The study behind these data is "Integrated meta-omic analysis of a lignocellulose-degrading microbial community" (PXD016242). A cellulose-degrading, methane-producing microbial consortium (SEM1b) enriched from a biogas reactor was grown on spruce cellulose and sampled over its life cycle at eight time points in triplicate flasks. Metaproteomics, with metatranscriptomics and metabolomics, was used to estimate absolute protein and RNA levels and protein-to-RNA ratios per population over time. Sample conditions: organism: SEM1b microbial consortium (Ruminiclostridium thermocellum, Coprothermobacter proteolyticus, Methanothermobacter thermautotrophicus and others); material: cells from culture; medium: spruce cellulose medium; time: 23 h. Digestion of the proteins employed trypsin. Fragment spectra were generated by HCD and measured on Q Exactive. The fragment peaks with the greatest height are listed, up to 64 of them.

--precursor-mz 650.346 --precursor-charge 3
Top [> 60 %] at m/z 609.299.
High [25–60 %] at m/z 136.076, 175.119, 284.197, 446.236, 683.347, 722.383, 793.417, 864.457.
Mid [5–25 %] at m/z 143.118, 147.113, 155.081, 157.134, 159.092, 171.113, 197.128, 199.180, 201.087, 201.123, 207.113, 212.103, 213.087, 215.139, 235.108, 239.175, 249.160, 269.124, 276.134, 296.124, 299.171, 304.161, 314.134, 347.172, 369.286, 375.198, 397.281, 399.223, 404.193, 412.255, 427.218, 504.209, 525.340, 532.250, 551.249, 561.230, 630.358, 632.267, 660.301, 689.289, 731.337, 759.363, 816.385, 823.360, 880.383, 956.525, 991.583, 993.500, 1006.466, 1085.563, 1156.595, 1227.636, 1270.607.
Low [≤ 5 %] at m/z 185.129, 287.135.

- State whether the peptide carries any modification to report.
  Yes (deamidation on Q19).

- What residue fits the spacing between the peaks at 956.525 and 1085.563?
  For a gap of 129.038, the match is glutamate (E), with residue mass 129.043.

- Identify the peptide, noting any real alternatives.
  {"LGIIGAGPGGYEAALYAAQ[Deamidated]R": "almost certain, 99%"}

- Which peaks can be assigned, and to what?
  175.12 (y1); 304.16 (y2); 375.20 (y3); 446.24 (y4); 609.30 (y5); 722.38 (y6); 793.42 (y7); 864.46 (y8); 993.50 (y9); 1270.61 (y12); 171.11 (b2); 284.20 (b3); 397.28 (b4); 525.34 (b6); 956.53 (b11); 1085.56 (b12); 1156.60 (b13); 1227.64 (b14); 287.14 (y2-NH3); 143.12 (a2); 369.29 (a4); 155.08 (internal GP); 157.13 (internal AL-CO); 185.13 (internal AL); 201.09 (internal EA); 207.11 (internal YA-CO); 212.10 (internal GPG); 235.11 (internal YA); 269.12 (internal GPGG); 299.17 (internal IGAG); 504.21 (internal PGGYE); 136.08 (immonium Y)

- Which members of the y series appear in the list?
  y1, y2, y3, y4, y5, y6, y7, y8, y9 and y12.

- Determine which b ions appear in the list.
  b2, b3, b4, b6, b11, b12, b13 and b14.

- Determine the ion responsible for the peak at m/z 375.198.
  The ion y3 gives the peak at m/z 375.198; it corresponds to the last 3 residues (AQR), charge 1+.

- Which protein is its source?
  Dihydrolipoyl dehydrogenase (lpdA, B5Y9P9, Coprothermobacter proteolyticus), residues 3 to 22.